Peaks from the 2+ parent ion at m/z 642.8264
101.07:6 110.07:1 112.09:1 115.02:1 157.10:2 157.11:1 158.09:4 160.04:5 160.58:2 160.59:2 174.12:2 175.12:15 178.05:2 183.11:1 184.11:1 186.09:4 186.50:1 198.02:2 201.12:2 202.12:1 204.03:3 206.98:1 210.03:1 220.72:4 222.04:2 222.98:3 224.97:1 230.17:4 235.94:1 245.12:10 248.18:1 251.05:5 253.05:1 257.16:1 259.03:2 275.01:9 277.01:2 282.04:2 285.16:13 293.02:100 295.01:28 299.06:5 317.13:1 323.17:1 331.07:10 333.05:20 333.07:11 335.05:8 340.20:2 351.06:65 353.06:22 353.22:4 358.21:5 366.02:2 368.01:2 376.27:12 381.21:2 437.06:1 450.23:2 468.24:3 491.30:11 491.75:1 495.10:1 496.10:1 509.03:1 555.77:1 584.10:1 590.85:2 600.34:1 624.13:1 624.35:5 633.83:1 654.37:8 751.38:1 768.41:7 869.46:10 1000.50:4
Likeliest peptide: VGQMTNYDK[+229.1629]
Confidence: very strong, 99%
Lower-ranked matches: none
Modified residues: a TMT 6/10/11-plex tag on K9
Molecular formula: C52[13C]4H90N13[15N]O18S
Error: -0.0 ppm
Bond coverage: 7 of 8
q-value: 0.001
Protein: DNA-directed RNA polymerase subunit alpha (rpoA, A0A6P1ZEJ3)
Position in protein: 199-207
Protein's organism: Oceanidesulfovibrio marinus
Observed mass: 1283.638 Da
Order not shown by the fragments: V1-G2
Peak labels:
101.07 → imm(Q)
157.10 → b2+
230.17 → intact tag
257.16 → a3+
285.16 → b3+
376.27 → y1+
491.30 → y2+
491.75 → y6-H2O++
555.77 → y7-H2O++
654.37 → y3+
751.38 → y4-NH3+
768.41 → y4+
869.46 → y5+
1000.50 → y6+

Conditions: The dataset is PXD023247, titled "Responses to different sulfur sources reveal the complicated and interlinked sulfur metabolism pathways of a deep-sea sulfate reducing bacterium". The biological source of the sample is Oceanidesulfovibrio marinus. Proteolysis was carried out with trypsin. Instrument used: Q Exactive Plus. Fragmentation used: HCD.